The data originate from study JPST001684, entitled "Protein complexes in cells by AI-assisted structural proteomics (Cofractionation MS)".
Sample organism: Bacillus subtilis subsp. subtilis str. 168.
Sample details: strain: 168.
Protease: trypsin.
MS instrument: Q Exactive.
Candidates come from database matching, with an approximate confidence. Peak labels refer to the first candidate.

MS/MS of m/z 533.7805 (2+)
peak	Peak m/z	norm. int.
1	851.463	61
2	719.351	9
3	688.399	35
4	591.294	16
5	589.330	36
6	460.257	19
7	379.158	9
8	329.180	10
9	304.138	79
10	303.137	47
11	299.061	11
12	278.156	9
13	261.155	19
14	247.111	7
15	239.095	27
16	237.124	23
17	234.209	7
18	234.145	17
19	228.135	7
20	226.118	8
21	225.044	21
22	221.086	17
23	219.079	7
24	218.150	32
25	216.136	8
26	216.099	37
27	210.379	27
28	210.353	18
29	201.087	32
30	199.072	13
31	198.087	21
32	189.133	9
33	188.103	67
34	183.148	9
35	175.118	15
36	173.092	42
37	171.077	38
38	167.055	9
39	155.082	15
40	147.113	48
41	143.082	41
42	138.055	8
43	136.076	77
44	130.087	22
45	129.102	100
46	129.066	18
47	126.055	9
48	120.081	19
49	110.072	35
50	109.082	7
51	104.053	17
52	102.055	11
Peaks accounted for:
- 147.113: y1 +K
- 261.155: y2 +N
- 688.399: y6
- 851.463: y7 +Y
- 216.099: b2 +QS
- 379.158: b3 +Y
- 129.102: y1-H2O
- 130.087: y1-NH3
- 198.087: b2-H2O
- 199.072: b2-NH3
- 188.103: a2
- 136.076: Y immonium
Suggested sequence: QSYLSLNNK, probable
Modified residues: none
Calculated mass: 1065.5455 Da
Precursor error: +0.9 ppm
Bonds covered: 4 of 8
Species: Bacillus subtilis
Order not fixed by the main ion series: Q1-S2, L4-N7